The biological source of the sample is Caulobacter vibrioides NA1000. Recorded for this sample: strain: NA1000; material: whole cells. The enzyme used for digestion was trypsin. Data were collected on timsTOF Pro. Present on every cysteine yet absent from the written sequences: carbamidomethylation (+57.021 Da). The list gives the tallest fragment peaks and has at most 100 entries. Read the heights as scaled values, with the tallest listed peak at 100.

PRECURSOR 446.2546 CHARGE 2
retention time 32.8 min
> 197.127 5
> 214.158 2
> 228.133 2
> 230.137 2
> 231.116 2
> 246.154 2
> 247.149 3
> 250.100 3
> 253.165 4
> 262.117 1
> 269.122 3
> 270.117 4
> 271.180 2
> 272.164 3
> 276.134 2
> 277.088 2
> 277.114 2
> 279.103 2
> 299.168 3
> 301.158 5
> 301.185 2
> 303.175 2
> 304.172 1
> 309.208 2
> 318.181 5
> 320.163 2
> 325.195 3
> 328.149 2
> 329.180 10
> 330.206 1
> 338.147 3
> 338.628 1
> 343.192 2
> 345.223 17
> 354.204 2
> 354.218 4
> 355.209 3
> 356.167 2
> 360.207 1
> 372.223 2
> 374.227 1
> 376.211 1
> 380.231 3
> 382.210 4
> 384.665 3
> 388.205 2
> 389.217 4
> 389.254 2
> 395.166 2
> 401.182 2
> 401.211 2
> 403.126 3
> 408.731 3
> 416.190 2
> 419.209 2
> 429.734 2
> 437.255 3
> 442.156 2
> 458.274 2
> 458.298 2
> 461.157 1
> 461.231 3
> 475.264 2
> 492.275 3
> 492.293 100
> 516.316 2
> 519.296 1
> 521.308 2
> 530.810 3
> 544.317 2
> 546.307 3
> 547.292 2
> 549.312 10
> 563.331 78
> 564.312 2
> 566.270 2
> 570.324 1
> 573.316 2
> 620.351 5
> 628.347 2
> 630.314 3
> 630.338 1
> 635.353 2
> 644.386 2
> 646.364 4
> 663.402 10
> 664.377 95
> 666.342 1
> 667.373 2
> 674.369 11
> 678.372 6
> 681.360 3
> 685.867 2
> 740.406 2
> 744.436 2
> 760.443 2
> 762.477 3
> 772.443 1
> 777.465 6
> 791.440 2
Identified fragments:
  492.293 y4
  664.377 y6
  563.331 y5
  345.223 y3
  329.180 b4
  777.465 y7
  318.181 int(AFV)
  382.210 b5-H2O
  646.364 b7
  389.217 int(AFVA)
  380.231 y7-H2O++
  437.255 precursor-H2O++
  546.307 y5-NH3
  628.347 b7-H2O
  246.154 y2
  320.163 int(TAF)
  301.185 a4
  228.133 b3
  475.264 y4-NH3
  547.292 b6
  760.443 y7-NH3
  519.296 a6
Interpretation: GGLTAFVAR, secure
PTMs: none
Chemical formula: C40H66N12O11
Monoisotopic mass: 890.4974 Da
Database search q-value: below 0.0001
From protein: Transcription-repair-coupling factor (mfd, A0A0H3C9F5)
Residues: 37-45
Protein's organism: Caulobacter vibrioides
Neutral mass: 890.495 Da